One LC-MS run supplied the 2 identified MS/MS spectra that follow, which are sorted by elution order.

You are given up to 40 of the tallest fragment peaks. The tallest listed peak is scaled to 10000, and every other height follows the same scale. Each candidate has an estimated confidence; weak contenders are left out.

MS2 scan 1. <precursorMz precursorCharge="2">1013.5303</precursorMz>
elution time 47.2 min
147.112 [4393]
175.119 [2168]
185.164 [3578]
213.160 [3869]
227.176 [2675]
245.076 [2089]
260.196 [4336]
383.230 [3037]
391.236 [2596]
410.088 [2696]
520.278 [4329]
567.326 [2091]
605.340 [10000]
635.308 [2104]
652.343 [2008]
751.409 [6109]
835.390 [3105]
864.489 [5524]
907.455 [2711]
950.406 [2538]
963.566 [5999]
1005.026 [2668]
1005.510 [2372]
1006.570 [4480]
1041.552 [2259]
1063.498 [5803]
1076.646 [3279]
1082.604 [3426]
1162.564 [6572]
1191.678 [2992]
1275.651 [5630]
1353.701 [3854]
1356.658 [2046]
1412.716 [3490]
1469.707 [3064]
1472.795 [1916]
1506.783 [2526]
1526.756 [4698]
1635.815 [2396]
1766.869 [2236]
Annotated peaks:
- 147.112: y1
- 185.164: a2
- 213.160: b2
- 245.076: int DE
- 260.196: y2
- 383.230: b4-H2O
- 391.236: y3
- 520.278: y4
- 635.308: y5
- 652.343: b12-NH3++
- 751.409: b7
- 835.390: y7
- 864.489: b8
- 907.455: y16++
- 950.406: y8
- 963.566: b9
- 1005.026: parent-NH3++
- 1063.498: y9
- 1076.646: b10
- 1162.564: y10
- 1191.678: b11
- 1275.651: y11
- 1412.716: y12
- 1506.783: b14
- 1526.756: y13
- 1635.815: b15
- 1766.869: b16
Proposed peptide: VLSTVNHLVLDEADEMLK - high
PTMs: none

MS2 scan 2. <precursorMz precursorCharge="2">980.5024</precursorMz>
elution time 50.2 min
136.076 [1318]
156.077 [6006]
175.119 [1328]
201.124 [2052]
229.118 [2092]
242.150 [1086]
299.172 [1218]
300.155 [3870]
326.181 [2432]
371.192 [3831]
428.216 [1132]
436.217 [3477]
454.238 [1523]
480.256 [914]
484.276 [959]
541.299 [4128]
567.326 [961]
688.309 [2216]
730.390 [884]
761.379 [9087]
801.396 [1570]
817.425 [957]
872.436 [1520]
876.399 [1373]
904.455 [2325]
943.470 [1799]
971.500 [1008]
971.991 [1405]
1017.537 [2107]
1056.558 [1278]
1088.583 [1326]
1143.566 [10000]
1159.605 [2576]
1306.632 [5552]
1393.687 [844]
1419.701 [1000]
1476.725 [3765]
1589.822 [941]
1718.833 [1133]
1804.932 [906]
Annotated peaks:
- 136.076: immonium Y
- 175.119: y1
- 201.124: a2
- 229.118: b2
- 242.150: int ALG
- 300.155: b3
- 371.192: b4
- 436.217: y4
- 484.276: b5
- 541.299: b6
- 761.379: y7
- 876.399: y8
- 971.500: parent-H2O++
- 971.991: parent-NH3++
- 1143.566: y11
- 1306.632: y12
- 1419.701: y13
- 1476.725: y14
- 1589.822: y15
Proposed peptide: DIAALGIYPAVDPLDSSSR - high
PTMs: none

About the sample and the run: The digest was prepared with trypsin. These spectra were measured on Q Exactive.